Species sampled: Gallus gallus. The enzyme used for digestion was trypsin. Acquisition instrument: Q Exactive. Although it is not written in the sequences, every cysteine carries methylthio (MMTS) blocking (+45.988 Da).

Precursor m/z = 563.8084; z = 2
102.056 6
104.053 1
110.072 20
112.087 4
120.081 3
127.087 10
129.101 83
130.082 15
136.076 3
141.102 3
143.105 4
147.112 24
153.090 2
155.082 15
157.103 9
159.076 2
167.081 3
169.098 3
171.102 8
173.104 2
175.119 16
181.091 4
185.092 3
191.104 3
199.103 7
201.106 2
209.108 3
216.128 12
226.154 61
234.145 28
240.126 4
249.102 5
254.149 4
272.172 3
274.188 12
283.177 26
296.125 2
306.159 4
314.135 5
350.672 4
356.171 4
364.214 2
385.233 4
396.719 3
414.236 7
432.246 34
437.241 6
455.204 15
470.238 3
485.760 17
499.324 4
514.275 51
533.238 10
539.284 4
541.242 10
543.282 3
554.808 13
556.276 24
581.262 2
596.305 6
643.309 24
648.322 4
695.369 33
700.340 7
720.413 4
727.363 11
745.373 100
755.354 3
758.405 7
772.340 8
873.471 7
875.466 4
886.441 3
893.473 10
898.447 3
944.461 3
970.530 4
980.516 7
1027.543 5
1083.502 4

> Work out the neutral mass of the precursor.
1125.602 Da, i.e. (m/z − 1.00728) × 2.

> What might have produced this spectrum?
VGPKPSEPTSK, very high

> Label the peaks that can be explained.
[(147.11, "y1+"), (234.15, "y2+"), (432.25, "y4+"), (648.32, "y6+"), (745.37, "y7+"), (873.47, "y8+"), (437.24, "y8++"), (970.53, "y9+"), (485.76, "y9++"), (1027.54, "y10+"), (514.28, "y10++"), (254.15, "b3+"), (695.37, "b7+"), (396.72, "b8++"), (893.47, "b9+"), (980.52, "b10+"), (414.24, "y4-H2O+"), (543.28, "y5-H2O+"), (727.36, "y7-H2O+"), (875.47, "b9-H2O+"), (129.10, "a2+"), (226.15, "a3+"), (554.81, "parent-H2O++"), (127.09, "int. GP-CO"), (155.08, "int. GP"), (167.08, "int. PS-H2O"), (185.09, "int. PS"), (283.18, "int. GPK"), (296.13, "int. PSE-H2O"), (314.14, "int. PSE"), (539.28, "int. PKPSE"), (102.06, "imm E")]

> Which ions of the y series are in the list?
y1, y2, y4, y6, y7, y8, y9 and y10.

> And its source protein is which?
SUMO-activating enzyme subunit 2 (UBA2, A0A8V0Y6B5), residues 537 to 547.